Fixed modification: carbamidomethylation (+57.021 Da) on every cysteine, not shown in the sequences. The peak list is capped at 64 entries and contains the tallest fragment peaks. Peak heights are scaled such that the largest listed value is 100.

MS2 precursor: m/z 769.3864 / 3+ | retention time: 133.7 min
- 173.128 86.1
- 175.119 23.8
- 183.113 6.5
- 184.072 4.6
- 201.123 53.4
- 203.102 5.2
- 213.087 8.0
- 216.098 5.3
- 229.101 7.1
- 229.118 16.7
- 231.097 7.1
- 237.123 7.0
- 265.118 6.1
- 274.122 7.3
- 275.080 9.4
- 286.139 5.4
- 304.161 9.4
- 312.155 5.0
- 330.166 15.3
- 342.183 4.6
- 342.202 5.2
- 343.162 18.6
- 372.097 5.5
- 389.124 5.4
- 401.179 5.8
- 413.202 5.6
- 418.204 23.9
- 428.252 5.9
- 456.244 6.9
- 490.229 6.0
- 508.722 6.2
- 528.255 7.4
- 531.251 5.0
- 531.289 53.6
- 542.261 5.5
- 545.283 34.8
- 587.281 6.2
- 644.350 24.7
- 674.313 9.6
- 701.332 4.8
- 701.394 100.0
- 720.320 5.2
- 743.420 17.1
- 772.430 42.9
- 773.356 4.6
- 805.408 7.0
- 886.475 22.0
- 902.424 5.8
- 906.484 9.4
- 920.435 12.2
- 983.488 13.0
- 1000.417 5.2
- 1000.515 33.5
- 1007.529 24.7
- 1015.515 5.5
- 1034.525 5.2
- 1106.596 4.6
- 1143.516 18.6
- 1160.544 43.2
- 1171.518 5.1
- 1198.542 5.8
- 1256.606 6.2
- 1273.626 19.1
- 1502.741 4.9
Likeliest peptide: TVETFGGIDILCNNAGILNER, 0.99
Intensity explained: 74%
Protein match: 15-hydroxyprostaglandin dehydrogenase [NAD(+)] (LOC127363653, A0A8C4EY90)
Position in protein: 78-98
Observed mass: 2305.137 Da
What each peak is: 701.394 y6, 173.128 a2, 531.289 y4, 201.123 b2, 1160.544 y10, 772.430 y7, 1000.515 y9, 418.204 y3, 175.119 y1, 886.475 y8, 1273.626 y11, 343.162 internal GGID, 1143.516 y10-17, 229.118 internal VE, 330.166 b3, 983.488 y9-17, 920.435 b9, 674.313 b7-18, 304.161 y2, 275.080 internal CN, 213.087 internal ET-18, 274.122 internal LC, 231.097 internal ET, 805.408 b8, 183.113 b2-18, 1256.606 y11-17, 401.179 y3-17, 902.424 b9-18, 413.202 b4-18, 1015.515 b10-18, 389.124 internal CNN, 286.139 internal GID, 203.102 internal ET-28, 342.202 internal IDI, 312.155 b3-18

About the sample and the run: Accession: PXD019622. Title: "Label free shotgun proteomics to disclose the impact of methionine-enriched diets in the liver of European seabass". The sample was prepared from Dicentrarchus labrax. Sample details: material: liver; time: 85 days of feeding. The sample was digested using trypsin. Instrument = Q Exactive.